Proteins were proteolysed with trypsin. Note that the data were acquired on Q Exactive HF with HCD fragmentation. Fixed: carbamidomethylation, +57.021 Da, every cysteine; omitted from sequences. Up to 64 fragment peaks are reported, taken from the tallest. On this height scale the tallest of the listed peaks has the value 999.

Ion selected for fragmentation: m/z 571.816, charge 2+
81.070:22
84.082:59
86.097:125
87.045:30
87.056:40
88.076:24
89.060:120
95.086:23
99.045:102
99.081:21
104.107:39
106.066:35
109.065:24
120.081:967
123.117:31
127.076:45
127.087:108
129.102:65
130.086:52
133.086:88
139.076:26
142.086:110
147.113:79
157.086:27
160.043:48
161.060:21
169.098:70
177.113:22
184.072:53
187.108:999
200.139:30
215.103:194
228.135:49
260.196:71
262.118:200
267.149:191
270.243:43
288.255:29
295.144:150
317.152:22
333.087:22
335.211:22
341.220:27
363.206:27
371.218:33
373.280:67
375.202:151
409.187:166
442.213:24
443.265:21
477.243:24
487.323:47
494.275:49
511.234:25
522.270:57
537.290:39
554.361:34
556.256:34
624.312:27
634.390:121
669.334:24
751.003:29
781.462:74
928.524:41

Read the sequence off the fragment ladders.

With a charge of 2+, the precursor at m/z 571.816 amounts to 1141.617 Da as a neutral molecule.

y series (read from the C-terminus; start 19.018, water plus a proton):
y1 147.113: +128.095 = K
y2 260.196: +113.083 = L/I
y3 373.280: +113.084 = L/I
y4 487.323: +114.043 = N
y5 634.390: +147.067 = F
y6 781.462: +147.072 = F
y7 928.524: +147.062 = F
Step from the final y ion to the whole peptide (MH+): 214.10 = a gap that could be D + V

Reading, N- to C-terminus: [gap 214.10]FFFNLLK (unresolved stretches are given as masses). Leu and Ile weigh the same, so both are written L.

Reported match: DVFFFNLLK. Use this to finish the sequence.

DV weighs 214.095, for the gap of 214.10.
Total: 1141.617 Da calculated, 1141.617 Da from the precursor.

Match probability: 99%
Ion assignments:
147.113 y1+
260.196 y2+
373.280 y3+
487.323 y4+
634.390 y5+
781.462 y6+
928.524 y7+
215.103 b2+
129.102 y1-H2O+
130.086 y1-NH3+
187.108 a2+
200.139 int(NL-CO)
228.135 int(NL)
262.118 int(FN)
267.149 int(FF-CO)
295.144 int(FF)
341.220 int(NLL)
375.202 int(FNL)
409.187 int(FFN)
442.213 int(FFF)
522.270 int(FFNL)
556.256 int(FFFN)
84.082 imm(K-NH3)
86.097 imm(L/I)
87.056 imm(N)
120.081 imm(F)